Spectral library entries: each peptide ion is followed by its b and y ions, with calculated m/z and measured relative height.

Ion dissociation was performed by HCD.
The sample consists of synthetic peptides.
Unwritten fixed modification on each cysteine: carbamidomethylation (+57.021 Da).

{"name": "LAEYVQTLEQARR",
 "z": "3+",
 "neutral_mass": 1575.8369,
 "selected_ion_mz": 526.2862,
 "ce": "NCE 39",
 "mz": [175.119, 185.128, 265.662, 314.171, 330.183, 331.220, 386.725, 402.257, 437.249, 477.234, 501.278, 530.316, 550.812, 632.344, 659.358, 696.865, 732.384, 772.442, 873.490, 1001.549, 1100.617, 1246.631],
 "intensity": [100, 84, 8, 14, 5, 2, 8, 5, 21, 1, 32, 14, 42, 47, 7, 44, 44, 6, 8, 7, 2, 1],
 "ann": ["y1", "b2", "y4^2+", "b3", "y5^2+", "y2", "y6^2+", "y3", "y7^2+", "b4", "y8^2+", "y4", "y9^2+", "y10^2+", "y5", "y11^2+", "y12^2+", "y6", "y7", "y8", "y9", "b11"]}

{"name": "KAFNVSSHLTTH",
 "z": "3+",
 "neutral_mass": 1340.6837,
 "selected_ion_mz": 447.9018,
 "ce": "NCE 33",
 "mz": [156.077, 200.139, 257.124, 304.661, 347.208, 348.177, 358.172, 391.693, 436.225, 441.227, 461.251, 471.256, 492.767, 498.249, 543.291, 560.319, 571.783, 607.302, 608.315, 647.351, 695.347, 734.383, 782.379, 871.442, 881.448, 995.490],
 "intensity": [100, 4, 21, 18, 3, 7, 28, 9, 12, 8, 6, 25, 2, 12, 7, 6, 13, 9, 12, 2, 12, 7, 30, 4, 9, 8],
 "ann": ["y1", "b2", "y2", "y5^2+", "b3", "y6^2+", "y3", "y7^2+", "b8^2+", "y8^2+", "b4", "y4", "b9^2+", "y9^2+", "b10^2+", "b5", "y10^2+", "y11^2+", "y5", "b6", "y6", "b7", "y7", "b8", "y8", "y9"]}

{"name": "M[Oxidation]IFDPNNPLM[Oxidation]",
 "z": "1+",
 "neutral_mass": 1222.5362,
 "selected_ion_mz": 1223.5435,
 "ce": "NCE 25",
 "mz": [261.127, 376.190, 490.233, 523.222, 701.329, 734.318, 816.356, 848.361, 945.413, 963.424, 1058.498],
 "intensity": [8, 53, 27, 24, 100, 11, 43, 82, 10, 23, 35],
 "ann": ["b2", "y3", "y4", "b4", "y6", "b6", "y7", "b7", "b8", "y8", "b9"]}

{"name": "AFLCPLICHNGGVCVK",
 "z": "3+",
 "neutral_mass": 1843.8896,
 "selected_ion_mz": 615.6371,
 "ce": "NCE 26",
 "mz": [219.113, 246.181, 332.197, 406.212, 492.228, 515.732, 572.273, 619.323, 628.816, 677.342, 733.366, 757.357, 813.899, 870.425, 1030.456, 1143.540, 1353.677],
 "intensity": [22, 1, 9, 2, 3, 2, 4, 2, 4, 100, 3, 48, 32, 4, 6, 2, 2],
 "ann": ["b2", "y2", "b3", "y3", "b4", "y9^2+", "y10^2+", "y6", "y11^2+", "y12^2+", "y7", "y13^2+", "y14^2+", "y8", "y9", "y10", "y12"]}

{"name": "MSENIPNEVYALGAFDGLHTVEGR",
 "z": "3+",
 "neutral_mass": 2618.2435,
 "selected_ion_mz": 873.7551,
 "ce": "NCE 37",
 "mz": [175.119, 219.080, 232.140, 348.122, 349.683, 361.183, 434.735, 460.251, 462.165, 492.249, 561.299, 565.783, 575.249, 601.302, 629.812, 686.354, 698.358, 721.873, 803.405, 811.442, 868.464, 974.482, 983.490, 1023.008, 1130.559, 1177.519, 1201.596, 1258.617, 1371.702, 1442.739, 1605.802, 1704.870],
 "intensity": [13, 31, 35, 20, 6, 17, 5, 17, 52, 2, 31, 5, 31, 6, 9, 8, 36, 4, 5, 7, 100, 1, 28, 2, 30, 2, 20, 93, 39, 36, 27, 5],
 "ann": ["y1", "b2", "y2", "b3", "y6^2+", "y3", "y8^2+", "y4", "b4", "y9^2+", "y5", "y10^2+", "b5", "y11^2+", "y12^2+", "y13^2+", "y6", "y14^2+", "y15^2+", "y7", "y8", "y18^2+", "y9", "y19^2+", "y10", "b10", "y11", "y12", "y13", "y14", "y15", "y16"]}

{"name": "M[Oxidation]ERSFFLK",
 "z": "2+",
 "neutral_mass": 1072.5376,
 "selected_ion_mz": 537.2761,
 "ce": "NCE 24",
 "mz": [147.113, 260.197, 277.085, 334.147, 399.237, 407.265, 407.681, 433.186, 463.758, 464.223, 520.218, 554.334, 641.366, 667.287, 797.467, 814.355, 927.439],
 "intensity": [89, 36, 2, 2, 5, 7, 19, 2, 1, 8, 1, 1, 2, 20, 3, 83, 100],
 "ann": ["y1", "y2", "b2", "b5^2+", "y6^2+", "y3", "b6^2+", "b3", "y7^2+", "b7^2+", "b4", "y4", "y5", "b5", "y6", "b6", "b7"]}